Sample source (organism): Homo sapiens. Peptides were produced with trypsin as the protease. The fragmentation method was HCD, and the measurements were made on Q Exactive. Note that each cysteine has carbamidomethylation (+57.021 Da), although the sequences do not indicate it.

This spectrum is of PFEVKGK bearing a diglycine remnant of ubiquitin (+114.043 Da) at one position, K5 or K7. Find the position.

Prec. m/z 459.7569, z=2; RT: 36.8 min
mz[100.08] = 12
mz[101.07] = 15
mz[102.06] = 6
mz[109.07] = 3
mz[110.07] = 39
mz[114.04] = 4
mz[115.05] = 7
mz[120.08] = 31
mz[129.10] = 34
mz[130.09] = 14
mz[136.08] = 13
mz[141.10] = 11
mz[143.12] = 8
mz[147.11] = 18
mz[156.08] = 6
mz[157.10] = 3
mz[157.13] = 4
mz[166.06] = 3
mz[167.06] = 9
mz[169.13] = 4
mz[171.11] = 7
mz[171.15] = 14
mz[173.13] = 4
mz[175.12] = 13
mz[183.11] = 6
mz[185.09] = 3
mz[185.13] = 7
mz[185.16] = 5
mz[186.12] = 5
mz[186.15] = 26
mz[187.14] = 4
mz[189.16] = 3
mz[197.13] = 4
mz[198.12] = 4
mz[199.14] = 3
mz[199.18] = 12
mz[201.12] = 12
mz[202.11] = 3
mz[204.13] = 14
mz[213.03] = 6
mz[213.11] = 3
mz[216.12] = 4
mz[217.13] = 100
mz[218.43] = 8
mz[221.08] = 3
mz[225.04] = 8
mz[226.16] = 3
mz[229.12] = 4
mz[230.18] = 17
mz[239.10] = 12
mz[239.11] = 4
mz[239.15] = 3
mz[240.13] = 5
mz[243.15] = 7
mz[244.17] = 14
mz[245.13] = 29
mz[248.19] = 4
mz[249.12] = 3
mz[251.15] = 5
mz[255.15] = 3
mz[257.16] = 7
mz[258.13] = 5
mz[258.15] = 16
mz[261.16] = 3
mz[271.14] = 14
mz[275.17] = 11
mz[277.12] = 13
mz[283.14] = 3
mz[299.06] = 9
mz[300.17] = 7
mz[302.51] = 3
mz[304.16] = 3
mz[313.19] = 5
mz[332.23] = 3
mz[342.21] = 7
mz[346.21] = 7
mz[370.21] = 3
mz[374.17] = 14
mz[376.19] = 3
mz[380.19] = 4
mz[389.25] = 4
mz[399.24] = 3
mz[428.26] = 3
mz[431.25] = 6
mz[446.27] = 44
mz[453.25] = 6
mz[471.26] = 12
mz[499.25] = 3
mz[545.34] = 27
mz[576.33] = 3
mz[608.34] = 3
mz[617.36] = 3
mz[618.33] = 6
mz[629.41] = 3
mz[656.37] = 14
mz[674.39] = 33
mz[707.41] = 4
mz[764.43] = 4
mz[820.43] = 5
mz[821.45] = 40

Site = K5; peptide = PFEVK[GG]GK. y1 at 147.11 and y2 at 204.13 will fit K5 but will not fit K7.

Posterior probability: 99%
Interpreted peaks: 102.06 is imm(E), 120.08 is imm(F), 129.10 is y1-H2O, 130.09 is y1-NH3, 147.11 is y1, 186.12 is y2-H2O, 204.13 is y2, 217.13 is a2, 245.13 is b2, 374.17 is b3, 376.19 is int FEV, 399.24 is int VK[GG]G, 428.26 is y3-H2O, 446.27 is y3, 453.25 is int EVK[GG]-H2O, 471.26 is int EVK[GG], 545.34 is y4, 618.33 is int FEVK[GG], 656.37 is y5-H2O, 674.39 is y5, 821.45 is y6